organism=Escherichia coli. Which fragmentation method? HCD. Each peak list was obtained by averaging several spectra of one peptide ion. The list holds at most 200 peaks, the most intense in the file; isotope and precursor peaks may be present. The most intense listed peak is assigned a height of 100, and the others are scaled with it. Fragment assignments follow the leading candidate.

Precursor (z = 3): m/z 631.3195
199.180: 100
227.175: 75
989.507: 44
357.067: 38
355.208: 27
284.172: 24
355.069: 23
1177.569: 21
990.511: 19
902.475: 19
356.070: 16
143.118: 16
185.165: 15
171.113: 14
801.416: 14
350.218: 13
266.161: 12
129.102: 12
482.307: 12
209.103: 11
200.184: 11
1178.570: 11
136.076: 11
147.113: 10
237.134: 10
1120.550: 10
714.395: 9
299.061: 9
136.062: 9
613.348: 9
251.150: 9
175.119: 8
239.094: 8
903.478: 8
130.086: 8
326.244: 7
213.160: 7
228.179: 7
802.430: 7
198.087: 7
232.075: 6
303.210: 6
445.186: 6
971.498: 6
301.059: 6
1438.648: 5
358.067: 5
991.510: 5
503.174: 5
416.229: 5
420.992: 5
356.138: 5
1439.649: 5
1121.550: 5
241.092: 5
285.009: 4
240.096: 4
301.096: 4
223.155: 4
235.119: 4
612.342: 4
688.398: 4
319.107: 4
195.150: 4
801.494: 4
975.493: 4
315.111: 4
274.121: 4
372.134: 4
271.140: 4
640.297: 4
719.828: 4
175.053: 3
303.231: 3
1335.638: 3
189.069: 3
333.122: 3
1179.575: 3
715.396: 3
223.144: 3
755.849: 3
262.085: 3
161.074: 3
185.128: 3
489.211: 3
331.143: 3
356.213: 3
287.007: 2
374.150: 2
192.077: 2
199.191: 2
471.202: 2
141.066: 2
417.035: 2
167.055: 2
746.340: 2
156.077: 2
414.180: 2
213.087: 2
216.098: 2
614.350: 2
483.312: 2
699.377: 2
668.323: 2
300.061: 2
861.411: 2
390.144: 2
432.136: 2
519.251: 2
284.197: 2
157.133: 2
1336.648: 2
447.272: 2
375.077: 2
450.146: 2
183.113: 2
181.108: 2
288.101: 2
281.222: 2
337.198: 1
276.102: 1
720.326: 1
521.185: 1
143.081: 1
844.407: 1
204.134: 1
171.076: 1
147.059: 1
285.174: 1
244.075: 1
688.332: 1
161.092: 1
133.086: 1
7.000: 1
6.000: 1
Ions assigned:
199.180 a2
227.175 b2
989.507 y9
355.208 y3
284.172 y2
1177.569 y11
990.511 y9 13C
902.475 y8
143.118 int. VA-CO
185.165 int. LV-CO
171.113 int. VA
266.161 y2-H2O
129.102 y1-H2O
482.307 y4
209.103 int. AH
200.184 a2 13C
1178.570 y11 13C
147.113 y1
1120.550 y10
714.395 y6
613.348 y5
903.478 y8 13C
130.086 y1-NH3
326.244 b3
213.160 int. LV
228.179 b2 13C
198.087 int. GTG-H2O
232.075 int. AC[Carbamidomethyl]
971.498 y9-H2O
991.510 y9 13C2
1121.550 y10 13C
301.096 int. C[Carbamidomethyl]GT-H2O
319.107 int. C[Carbamidomethyl]GT
1335.638 y13
189.069 int. GM
1179.575 y11 13C2
715.396 y6 13C
161.074 int. GM-CO
331.143 int. VAC[Carbamidomethyl]
356.213 y3 13C
216.098 int. GTG
614.350 y5 13C
483.312 y4 13C
668.323 y13^2+
390.144 int. AC[Carbamidomethyl]GT
284.197 int. LVA
1336.648 y13 13C
181.108 int. AH-CO
337.198 y3-H2O
276.102 int. GMS
285.174 y2 13C
Possible identities: {"ILVAC[Carbamidomethyl]GTGMSTSTMI[Methyl]AHK": "99%"}
PTMs: carbamidomethylation on C5 and methylation on I15
Formula: C79H138N22O25S3
Calculated mass: 1890.9366 Da
Matched intensity: 61%
Backbone bonds with an ion: 13 of 17
Protein's organism: Escherichia coli